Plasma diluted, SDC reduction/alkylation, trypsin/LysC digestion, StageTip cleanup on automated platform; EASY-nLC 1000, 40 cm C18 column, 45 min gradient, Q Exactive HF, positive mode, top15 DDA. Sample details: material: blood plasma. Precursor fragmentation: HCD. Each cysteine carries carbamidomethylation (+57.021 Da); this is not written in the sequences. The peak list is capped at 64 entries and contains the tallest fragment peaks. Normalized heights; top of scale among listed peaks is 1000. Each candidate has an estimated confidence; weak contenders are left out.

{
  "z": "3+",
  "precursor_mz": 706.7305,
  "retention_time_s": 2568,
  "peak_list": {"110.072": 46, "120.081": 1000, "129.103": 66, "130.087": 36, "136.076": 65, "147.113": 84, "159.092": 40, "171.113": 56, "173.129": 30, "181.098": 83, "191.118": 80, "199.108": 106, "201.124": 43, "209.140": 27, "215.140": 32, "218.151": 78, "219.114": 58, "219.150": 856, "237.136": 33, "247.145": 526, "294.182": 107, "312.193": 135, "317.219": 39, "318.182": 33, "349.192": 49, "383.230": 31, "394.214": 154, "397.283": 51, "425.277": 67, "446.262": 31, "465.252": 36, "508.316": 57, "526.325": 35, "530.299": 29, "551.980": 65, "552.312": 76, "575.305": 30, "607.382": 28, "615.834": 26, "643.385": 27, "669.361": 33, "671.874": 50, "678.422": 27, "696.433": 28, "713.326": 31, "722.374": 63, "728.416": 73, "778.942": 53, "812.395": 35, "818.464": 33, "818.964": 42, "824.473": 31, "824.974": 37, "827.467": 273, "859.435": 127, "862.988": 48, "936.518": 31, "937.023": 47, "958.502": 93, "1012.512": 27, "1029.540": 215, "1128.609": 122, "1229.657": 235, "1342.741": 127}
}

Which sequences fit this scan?
* FVFAPTLLTVAVHFEEVAK [99%]

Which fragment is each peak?
110.072 = imm(H) | 120.081 = imm(F) | 129.103 = y1-H2O | 130.087 = y1-NH3 | 147.113 = y1 | 171.113 = VA internal | 181.098 = PT-H2O internal | 191.118 = FA-CO internal | 199.108 = PT internal | 201.124 = y2-NH3 | 209.140 = VH-CO internal | 215.140 = TL internal | 218.151 = y2 | 219.114 = FA internal | 219.150 = a2 | 237.136 = VH internal | 247.145 = b2 | 294.182 = PTL-H2O internal | 312.193 = PTL internal | 317.219 = y3 | 318.182 = VFA internal | 383.230 = APTL internal | 394.214 = b3 | 425.277 = PTLL internal | 446.262 = y4 | 465.252 = b4 | 526.325 = PTLLT internal | 575.305 = y5 | 671.874 = y12²⁺ | 722.374 = y6 | 728.416 = y13²⁺ | 778.942 = y14²⁺ | 818.464 = y15-H2O²⁺ | 818.964 = y15-H2O²⁺ isotope | 827.467 = y15²⁺ | 859.435 = y7 | 862.988 = y16²⁺ | 936.518 = y17²⁺ | 937.023 = y17²⁺ isotope | 958.502 = y8 | 1012.512 = y9-NH3 | 1029.540 = y9 | 1128.609 = y10 | 1229.657 = y11 | 1342.741 = y12

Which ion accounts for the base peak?
The peak at m/z 120.081 is the ion imm(F), which here means the immonium ion of phenylalanine.

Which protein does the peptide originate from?
Afamin (AFM, P43652), residues 172 to 190.

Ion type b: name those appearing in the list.
b2, b3 and b4.

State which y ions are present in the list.
y1, y2, y3, y4, y5, y6, y7, y8, y9, y10, y11, y12, y13, y14, y15, y16 and y17.